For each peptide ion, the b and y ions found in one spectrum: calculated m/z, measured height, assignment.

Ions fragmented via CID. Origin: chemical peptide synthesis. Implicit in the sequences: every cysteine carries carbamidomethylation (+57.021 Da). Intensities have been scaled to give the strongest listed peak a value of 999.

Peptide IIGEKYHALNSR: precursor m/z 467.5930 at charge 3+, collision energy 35
175.12  2 [y1]
227.18  82 [b2]
245.14  1 [y4 2+]
262.15  3 [y2]
280.66  2 [y5 2+]
284.20  3 [b3]
349.19  8 [y6 2+]
352.70  1 [b6 2+]
376.19  21 [y3]
413.24  4 [b4]
421.23  23 [b7 2+]
456.75  23 [b8 2+]
489.28  37 [y4]
494.77  28 [y8 2+]
541.33  2 [b5]
559.29  14 [y9 2+]
560.32  56 [y5]
570.31  8 [b10 2+]
587.80  999 [y10 2+]
613.83  2 [b11 2+]
644.34  216 [y11 2+]
697.37  18 [y6]
704.40  2 [b6]
841.46  4 [b7]
860.44  14 [y7]
912.49  1 [b8]

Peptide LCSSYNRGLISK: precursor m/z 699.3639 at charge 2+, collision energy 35
234.14  245 [y2]
274.12  88 [b2]
337.22  2 [y6 2+]
347.23  151 [y3]
361.15  24 [b3]
394.24  4 [y7 2+]
441.20  6 [b7 2+]
448.19  13 [b4]
460.31  29 [y4]
469.71  47 [b8 2+]
475.77  8 [y8 2+]
517.33  116 [y5]
519.29  31 [y9 2+]
526.25  60 [b9 2+]
562.81  243 [y10 2+]
611.25  11 [b5]
626.31  60 [b11 2+]
642.82  564 [y11 2+]
673.44  78 [y6]
725.29  7 [b6]
787.48  130 [y7]
881.39  109 [b7]
938.41  85 [b8]
950.54  126 [y8]
1037.57  166 [y9]
1051.50  522 [b9]
1124.61  556 [y10]
1164.58  999 [b10]
1251.61  263 [b11]
1284.64  19 [y11]

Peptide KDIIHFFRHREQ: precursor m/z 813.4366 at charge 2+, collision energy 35
244.13  77 [b2]
276.12  12 [y2]
357.21  78 [b3]
432.22  10 [y3]
436.73  6 [y6 2+]
451.25  19 [b7 2+]
470.30  247 [b4]
510.26  56 [y7 2+]
529.30  40 [b8 2+]
569.28  657 [y4]
578.79  63 [y8 2+]
607.36  102 [b5]
635.33  32 [y9 2+]
675.88  91 [b10 2+]
691.88  70 [y10 2+]
725.38  115 [y5]
740.40  999 [b11 2+]
749.39  200 [y11 2+]
754.42  106 [b6]
872.45  15 [y6]
901.49  21 [b7]
1019.52  17 [y7]
1057.59  49 [b8]
1156.58  12 [y8]
1194.65  2 [b9]
1269.66  16 [y9]
1350.75  36 [b10]
1382.74  220 [y10]
1479.80  130 [b11]
1497.77  3 [y11]

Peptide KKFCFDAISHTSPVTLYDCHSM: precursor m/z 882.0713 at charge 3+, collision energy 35
257.20  16 [b2]
325.11  12 [y5 2+]
356.19  23 [b5 2+]
374.15  43 [y3]
404.27  26 [b3]
449.22  23 [b7 2+]
463.18  5 [y7 2+]
534.18  167 [y4]
549.28  33 [b9 2+]
563.24  21 [y9 2+]
564.30  38 [b4]
611.77  49 [y10 2+]
617.81  114 [b10 2+]
649.21  81 [y5]
655.28  100 [y11 2+]
668.33  283 [b11 2+]
711.36  60 [b5]
711.85  307 [b12 2+]
760.37  83 [b13 2+]
774.33  148 [y13 2+]
809.91  279 [b14 2+]
812.27  277 [y6]
817.85  999 [y14 2+]
826.39  280 [b6]
860.43  458 [b15 2+]
874.39  19 [y15 2+]
897.43  25 [b7]
909.91  114 [y16 2+]
916.97  104 [b16 2+]
925.35  94 [y7]
967.42  10 [y17 2+]
1010.51  90 [b8]
1026.40  190 [y8]
1056.02  451 [b18 2+]
1097.54  103 [b9]
1120.97  65 [y19 2+]
1125.47  70 [y9]
1136.03  147 [b19 2+]
1194.51  310 [y20 2+]
1204.56  115 [b20 2+]
1222.52  423 [y10]
1234.60  39 [b10]
1248.08  17 [b21 2+]
1309.56  200 [y11]
1335.65  17 [b11]
1410.60  69 [y12]
1422.68  33 [b12]
1519.74  13 [b13]
1547.66  12 [y13]
1634.69  12 [y14]
1747.78  3 [y15]
1832.94  3 [b16]

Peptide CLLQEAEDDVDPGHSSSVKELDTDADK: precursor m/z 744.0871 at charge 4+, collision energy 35
262.14  6 [y2]
274.12  55 [b2]
275.13  9 [y5 2+]
333.18  34 [y3]
345.50  5 [y9 3+]
387.21  119 [b3]
389.18  17 [y7 2+]
407.54  7 [y11 3+]
436.55  12 [y12 3+]
448.20  15 [y4]
465.56  4 [y13 3+]
511.25  23 [y14 3+]
515.26  40 [b4]
517.75  18 [y9 2+]
530.25  14 [y15 3+]
549.25  40 [y5]
562.60  292 [y16 3+]
567.29  12 [y10 2+]
610.80  14 [y11 2+]
633.97  104 [y18 3+]
644.31  112 [b5]
654.32  53 [y12 2+]
664.28  43 [y6]
672.31  91 [y19 3+]
697.84  17 [y13 2+]
715.34  45 [b6]
733.00  71 [b20 3+]
753.67  18 [y21 3+]
766.37  18 [y14 2+]
777.35  204 [y22 3+]
777.36  204 [y7]
790.34  19 [b14 2+]
794.88  51 [y15 2+]
809.03  52 [b22 3+]
820.36  133 [y23 3+]
833.85  32 [b15 2+]
842.71  25 [b23 3+]
843.40  442 [y16 2+]
844.39  136 [b7]
863.05  32 [y24 3+]
877.37  12 [b16 2+]
900.92  999 [y17 2+]
904.74  19 [b25 3+]
906.41  66 [y8]
920.89  24 [b17 2+]
938.44  27 [y26 3+]
943.08  103 [b26 3+]
950.45  80 [y18 2+]
959.41  34 [b8]
970.42  16 [b18 2+]
1034.47  9 [b19 2+]
1034.50  9 [y9]
1065.48  53 [y20 2+]
1074.44  55 [b9]
1130.00  12 [y21 2+]
1133.57  2 [y10]
1155.53  6 [b21 2+]
1165.52  22 [y22 2+]
1173.51  2 [b10]
1220.60  2 [y11]
1230.04  28 [y23 2+]
1263.57  7 [b23 2+]
1288.54  42 [b11]
1294.07  2 [y24 2+]
1321.08  1 [b24 2+]
1350.61  5 [y25 2+]
1356.60  2 [b25 2+]
1385.59  1 [b12]
1394.66  3 [y13]
1442.61  1 [b13]
1685.80  3 [y16]

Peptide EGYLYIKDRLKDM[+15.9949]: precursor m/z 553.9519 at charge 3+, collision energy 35
166.05  82 [y1]
187.07  35 [b2]
205.09  5 [y3 2+]
281.08  49 [y2]
339.68  288 [y5 2+]
350.13  165 [b3]
397.20  151 [y6 2+]
409.18  31 [y3]
434.23  5 [b7 2+]
461.24  539 [y7 2+]
463.22  29 [b4]
517.79  999 [y8 2+]
522.26  245 [y4]
569.80  11 [b9 2+]
599.32  986 [y9 2+]
626.28  39 [b5]
626.34  39 [b10 2+]
655.86  579 [y10 2+]
678.36  32 [y5]
690.39  97 [b11 2+]
737.39  235 [y11 2+]
739.37  528 [b6]
747.90  316 [b12 2+]
765.90  97 [y12 2+]
793.39  27 [y6]
867.46  11 [b7]
921.48  51 [y7]
982.49  12 [b8]
1034.57  3 [y8]
1138.59  1 [b9]
1251.67  1 [b10]

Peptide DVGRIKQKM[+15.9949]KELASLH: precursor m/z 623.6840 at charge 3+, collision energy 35
214.12  2 [y4 2+]
215.10  7 [b2]
269.16  24 [y2]
271.16  3 [b5 2+]
272.12  5 [b3]
335.18  4 [y6 2+]
335.21  4 [b6 2+]
356.19  18 [y3]
399.23  12 [y7 2+]
399.24  12 [b7 2+]
427.23  27 [y4]
428.23  33 [b4]
463.28  59 [b8 2+]
472.75  30 [y8 2+]
536.79  89 [y9 2+]
536.80  89 [b9 2+]
540.31  90 [y5]
541.31  76 [b5]
600.82  100 [y10 2+]
600.85  100 [b10 2+]
664.87  27 [y11 2+]
665.37  48 [b11 2+]
669.36  112 [y6]
669.40  112 [b6]
721.41  54 [y12 2+]
721.91  54 [b12 2+]
757.43  90 [b13 2+]
797.45  96 [y7]
797.46  96 [b7]
800.95  105 [b14 2+]
827.97  44 [y14 2+]
857.49  999 [b15 2+]
877.51  8 [y15 2+]
925.56  50 [b8]
944.49  18 [y8]
1072.58  21 [y9]
1072.59  21 [b9]
1200.64  2 [y10]
1200.69  2 [b10]
1441.82  1 [y12]

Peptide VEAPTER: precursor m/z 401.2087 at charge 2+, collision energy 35
175.12  10 [y1]
229.12  500 [b2]
251.63  14 [y4 2+]
287.15  36 [y5 2+]
300.16  198 [b3]
304.16  5 [y2]
351.67  10 [y6 2+]
405.21  2 [y3]
498.26  2 [b5]
502.26  350 [y4]
573.30  999 [y5]
627.30  4 [b6]
702.34  54 [y6]

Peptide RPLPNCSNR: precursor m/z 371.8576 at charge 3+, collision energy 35
175.12  173 [y1]
184.13  3 [b3 2+]
232.65  17 [b4 2+]
254.16  564 [b2]
268.62  39 [y4 2+]
289.16  85 [y2]
289.67  85 [b5 2+]
325.64  27 [y5 2+]
367.25  62 [b3]
374.16  8 [y6 2+]
430.71  999 [y7 2+]
470.23  24 [b8 2+]
536.22  78 [y4]
578.34  11 [b5]
650.27  20 [y5]
747.32  6 [y6]